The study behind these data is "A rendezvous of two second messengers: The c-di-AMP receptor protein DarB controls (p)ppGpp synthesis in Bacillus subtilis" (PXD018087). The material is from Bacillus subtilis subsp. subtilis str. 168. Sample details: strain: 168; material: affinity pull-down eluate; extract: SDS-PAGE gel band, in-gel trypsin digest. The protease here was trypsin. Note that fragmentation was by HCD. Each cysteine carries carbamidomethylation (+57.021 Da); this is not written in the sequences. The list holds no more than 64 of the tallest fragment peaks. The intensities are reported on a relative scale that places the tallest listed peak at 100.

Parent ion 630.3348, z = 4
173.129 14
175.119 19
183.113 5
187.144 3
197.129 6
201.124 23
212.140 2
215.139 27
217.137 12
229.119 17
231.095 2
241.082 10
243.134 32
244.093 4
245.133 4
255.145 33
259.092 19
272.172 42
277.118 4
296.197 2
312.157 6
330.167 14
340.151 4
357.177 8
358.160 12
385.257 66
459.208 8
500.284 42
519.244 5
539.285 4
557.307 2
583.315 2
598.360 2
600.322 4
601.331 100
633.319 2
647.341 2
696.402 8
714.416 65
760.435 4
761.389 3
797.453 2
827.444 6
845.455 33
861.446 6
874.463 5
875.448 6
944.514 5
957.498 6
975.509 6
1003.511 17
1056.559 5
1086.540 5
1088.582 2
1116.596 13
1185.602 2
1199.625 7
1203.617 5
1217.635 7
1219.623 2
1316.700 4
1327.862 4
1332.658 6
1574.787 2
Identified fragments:
- 175.12: y1 +R
- 272.17: y2 +P
- 385.26: y3 +I
- 500.28: y4 +D
- 601.33: y5 +T
- 714.42: y6 +L
- 845.46: y7 +M
- 243.13: b2 +IE
- 519.24: b4 +FE
- 647.34: b5 +K
- 875.45: b7 +LD
- 1003.51: b8 +Q
- 1116.60: b9 +I
- 1217.64: b10 +T
- 1316.70: b11 +V
- 1574.79: b13 +EE
- 255.15: y2-NH3
- 583.32: y5-H2O
- 696.40: y6-H2O
- 827.44: y7-H2O
- 1199.63: b10-H2O
- 600.32: b10-H2O(2+)
- 215.14: a2
- 975.51: a8
- 173.13: internal TV-CO
- 183.11: internal TV-H2O
- 201.12: internal TV
- 217.14: internal ML-CO
- 229.12: internal LD
- 241.08: internal EE-H2O
- 244.09: internal DQ
- 245.13: internal ML
- 259.09: internal EE
- 277.12: internal EF
- 312.16: internal TVE-H2O
- 330.17: internal TVE
- 340.15: internal VEE-H2O
- 357.18: internal LDQ
- 358.16: internal VEE
- 459.21: internal TVEE
Matches:
1) IEFEKLDQITVEEVMLTDIPR [99%]
Modifications: none
Theoretical neutral mass: 2517.3036 Da
Mass error: +2.6 ppm
Bond coverage: 16 of 20
Protein's organism: Bacillus subtilis
Precursor neutral mass: 2517.310 Da